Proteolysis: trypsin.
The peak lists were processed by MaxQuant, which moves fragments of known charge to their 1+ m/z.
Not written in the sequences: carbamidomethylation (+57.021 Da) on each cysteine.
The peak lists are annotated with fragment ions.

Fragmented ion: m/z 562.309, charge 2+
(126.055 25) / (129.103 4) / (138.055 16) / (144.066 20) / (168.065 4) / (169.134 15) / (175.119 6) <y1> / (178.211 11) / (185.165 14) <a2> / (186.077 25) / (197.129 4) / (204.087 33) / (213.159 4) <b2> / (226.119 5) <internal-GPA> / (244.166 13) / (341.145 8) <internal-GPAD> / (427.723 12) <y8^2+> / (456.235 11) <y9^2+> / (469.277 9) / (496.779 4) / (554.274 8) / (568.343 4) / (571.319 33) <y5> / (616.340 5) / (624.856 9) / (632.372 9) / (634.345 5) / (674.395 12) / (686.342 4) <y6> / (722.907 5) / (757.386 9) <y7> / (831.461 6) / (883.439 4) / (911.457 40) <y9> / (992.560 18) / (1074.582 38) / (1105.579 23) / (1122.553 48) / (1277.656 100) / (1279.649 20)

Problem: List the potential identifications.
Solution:
1) LVGPADPEVAR | near certain

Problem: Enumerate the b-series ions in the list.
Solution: b2.

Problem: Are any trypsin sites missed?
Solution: No.

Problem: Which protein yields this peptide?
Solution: SFRICE_000070 (SFRICE_000070, A0A2H1X336, Spodoptera frugiperda), residues 329 to 339; it is shared, with other genes numbering 1.

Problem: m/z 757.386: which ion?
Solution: That's y7 at m/z 757.386, in other words the last 7 residues (ADPEVAR), charge 1+.